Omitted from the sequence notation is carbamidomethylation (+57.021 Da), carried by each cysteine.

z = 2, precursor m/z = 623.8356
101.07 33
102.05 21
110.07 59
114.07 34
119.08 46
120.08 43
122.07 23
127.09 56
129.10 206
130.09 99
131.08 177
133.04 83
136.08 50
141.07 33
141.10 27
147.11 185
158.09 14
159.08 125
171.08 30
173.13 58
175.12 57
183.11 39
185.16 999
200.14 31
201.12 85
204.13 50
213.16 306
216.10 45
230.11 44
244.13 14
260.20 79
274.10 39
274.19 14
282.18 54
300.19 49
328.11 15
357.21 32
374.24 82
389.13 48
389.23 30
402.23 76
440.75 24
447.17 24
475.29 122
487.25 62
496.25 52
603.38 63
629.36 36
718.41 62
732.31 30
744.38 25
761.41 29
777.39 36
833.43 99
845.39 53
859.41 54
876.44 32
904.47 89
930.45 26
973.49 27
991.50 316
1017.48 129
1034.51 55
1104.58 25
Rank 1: unknown
Neutral mass: 1245.657 Da

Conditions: The sample derives from Rattus norvegicus. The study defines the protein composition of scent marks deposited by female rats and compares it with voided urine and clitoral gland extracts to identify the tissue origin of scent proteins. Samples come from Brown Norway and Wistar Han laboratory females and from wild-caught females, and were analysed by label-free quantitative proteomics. Experimental condition: method: nanoLC-MS/MS, data-dependent acquisition, label-free. Proteolytic enzyme: trypsin.